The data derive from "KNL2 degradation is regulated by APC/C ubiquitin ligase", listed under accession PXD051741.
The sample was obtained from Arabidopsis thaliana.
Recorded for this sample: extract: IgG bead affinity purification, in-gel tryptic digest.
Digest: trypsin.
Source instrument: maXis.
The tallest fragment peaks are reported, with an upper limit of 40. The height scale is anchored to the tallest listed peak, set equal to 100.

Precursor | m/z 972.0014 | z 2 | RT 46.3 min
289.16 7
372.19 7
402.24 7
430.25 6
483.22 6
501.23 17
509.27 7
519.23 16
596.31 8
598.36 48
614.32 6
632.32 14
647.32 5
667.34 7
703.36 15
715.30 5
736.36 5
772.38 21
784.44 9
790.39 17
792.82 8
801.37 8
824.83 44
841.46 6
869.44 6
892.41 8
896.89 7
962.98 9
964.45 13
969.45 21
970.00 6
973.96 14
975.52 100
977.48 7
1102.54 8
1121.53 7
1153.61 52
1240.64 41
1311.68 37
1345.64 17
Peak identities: y2 = 289.16 | y3 = 402.24 | y5 = 598.36 | y6 = 784.44 | y7 = 841.46 | y10 = 1153.61 | y11 = 1240.64 | y12 = 1311.68 | b6 = 519.23 | b7 = 632.32 | b8 = 703.36 | b9 = 790.39 | b12 = 1102.54 | b14 = 1345.64 | b6-H2O = 501.23 | b7-H2O = 614.32 | b9-H2O = 772.38 | b10-H2O = 869.44 | prec-H2O 2+ = 962.98
Sequences that fit:
1. TSTASAIASPSQGWPVINR - confident
Mods: none | Formula: C84H135N25O28 | Calculated mass: 1941.9908 Da | Mass error: -1.3 ppm | Intensity explained: 54% | Bonds covered: 9 of 18 | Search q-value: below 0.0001 | Neutral mass: 1941.988 Da